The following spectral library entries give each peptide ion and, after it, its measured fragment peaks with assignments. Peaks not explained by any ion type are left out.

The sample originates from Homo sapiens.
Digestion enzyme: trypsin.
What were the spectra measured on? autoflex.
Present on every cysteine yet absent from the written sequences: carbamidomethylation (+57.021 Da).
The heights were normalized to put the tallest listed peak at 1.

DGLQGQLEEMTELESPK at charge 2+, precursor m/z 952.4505
286.135		0.73 = b3+
314.146		0.21 = internal-QGQ
331.196		0.20 = y3+
414.193		0.41 = b4+
460.236		0.22 = y4+
471.215		0.66 = b5+
573.320		0.31 = y5+
582.250		0.30 = b6-NH3+
599.276		0.43 = b6+
702.364		0.47 = y6+
712.362		0.84 = b7+
801.379		0.32 = y14-NH3++
803.415		0.41 = y7+
809.874		0.20 = y14++
841.403		0.22 = b8+
857.924		0.17 = y15-NH3++
943.454		0.19 = p-H2O++
943.935		0.51 = p-NH3++
944.444		1.00 = p-NH3++ isotope
1063.506		0.30 = y9+
1490.707		0.23 = y13+
Estimated confidence: 99%